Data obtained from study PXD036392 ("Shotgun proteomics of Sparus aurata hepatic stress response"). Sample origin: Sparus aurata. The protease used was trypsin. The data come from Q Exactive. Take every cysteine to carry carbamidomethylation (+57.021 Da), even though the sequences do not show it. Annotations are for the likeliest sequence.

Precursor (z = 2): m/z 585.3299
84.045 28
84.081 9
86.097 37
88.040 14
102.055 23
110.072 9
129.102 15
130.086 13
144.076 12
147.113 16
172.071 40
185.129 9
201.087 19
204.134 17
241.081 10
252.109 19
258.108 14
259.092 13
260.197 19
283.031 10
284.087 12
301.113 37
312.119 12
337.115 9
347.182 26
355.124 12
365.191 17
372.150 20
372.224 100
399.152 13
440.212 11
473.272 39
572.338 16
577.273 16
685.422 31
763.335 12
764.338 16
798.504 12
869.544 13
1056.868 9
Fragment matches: 147.11 = y1 +K | 204.13 = y2 +G | 372.22 = y4 +PA | 473.27 = y5 +T | 572.34 = y6 +V | 685.42 = y7 +L | 798.50 = y8 +L | 869.54 = y9 +A | 172.07 = b2 +NG | 301.11 = b3 +E | 372.15 = b4 +A | 129.10 = y1-H2O | 130.09 = y1-NH3 | 284.09 = b3-NH3 | 355.12 = b4-NH3 | 144.08 = a2 | 185.13 = int. AL | 201.09 = int. EA | 258.11 = int. GEA | 84.05 = imm(E-H2O) | 84.08 = imm(K-NH3) | 86.10 = imm(L/I) | 102.06 = imm(E)
Interpretation: NGEALLVTPAGK
Match probability: 0.99
Calculated mass: 1168.6452 Da; Mass error: +0.1 ppm; Matched intensity: 70%; Cleavages seen: 9 of 11; Measured neutral mass: 1168.645 Da